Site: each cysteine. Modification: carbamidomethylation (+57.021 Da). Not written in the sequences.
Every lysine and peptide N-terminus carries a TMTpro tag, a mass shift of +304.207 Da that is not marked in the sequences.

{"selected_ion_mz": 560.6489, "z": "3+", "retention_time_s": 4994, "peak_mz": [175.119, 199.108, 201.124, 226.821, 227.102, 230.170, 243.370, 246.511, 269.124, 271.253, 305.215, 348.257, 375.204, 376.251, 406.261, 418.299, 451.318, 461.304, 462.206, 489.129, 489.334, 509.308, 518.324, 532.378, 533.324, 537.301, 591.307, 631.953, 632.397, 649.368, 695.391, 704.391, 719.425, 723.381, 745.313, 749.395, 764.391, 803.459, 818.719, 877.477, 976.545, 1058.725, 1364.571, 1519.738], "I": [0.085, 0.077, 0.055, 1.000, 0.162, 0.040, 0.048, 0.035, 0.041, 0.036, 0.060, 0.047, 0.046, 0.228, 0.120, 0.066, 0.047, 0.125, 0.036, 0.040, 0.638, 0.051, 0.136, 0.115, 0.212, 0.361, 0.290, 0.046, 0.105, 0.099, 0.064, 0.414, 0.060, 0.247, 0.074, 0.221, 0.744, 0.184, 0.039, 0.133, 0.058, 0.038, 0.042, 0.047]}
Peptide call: GVGMDIVLSTVER
Estimated confidence: confident, 99%
Also possible: none
Molecular formula: C66[13C]7H127N17[15N]2O23S; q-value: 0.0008; Source protein: histidine kinase (B9G79_15510, A0A1Z3NBM1); Organism: Bdellovibrio bacteriovorus; Measured neutral mass: 1678.925 Da; Order taken from the database: G1-V2, S9-E12
Assignments:
  175.119 y1
  305.215 cleaved tag
  461.304 b2
  518.324 b3
  591.307 y5
  649.368 b4
  704.391 y6
  764.391 b5
  803.459 y7
  877.477 b6
  976.545 b7

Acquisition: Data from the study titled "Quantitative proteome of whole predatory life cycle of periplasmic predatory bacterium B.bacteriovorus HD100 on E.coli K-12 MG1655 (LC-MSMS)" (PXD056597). The sample material stems from Bdellovibrio bacteriovorus HD100. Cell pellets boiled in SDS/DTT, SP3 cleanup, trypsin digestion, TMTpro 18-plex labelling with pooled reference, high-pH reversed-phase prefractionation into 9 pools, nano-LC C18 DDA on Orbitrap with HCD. Sample details: strain: HD100 and K-12 MG1655; material: cell pellet; genotype: wild type; medium: Ca/HEPES buffer. The proteins were cleaved with trypsin. Run on Orbitrap Fusion Lumos.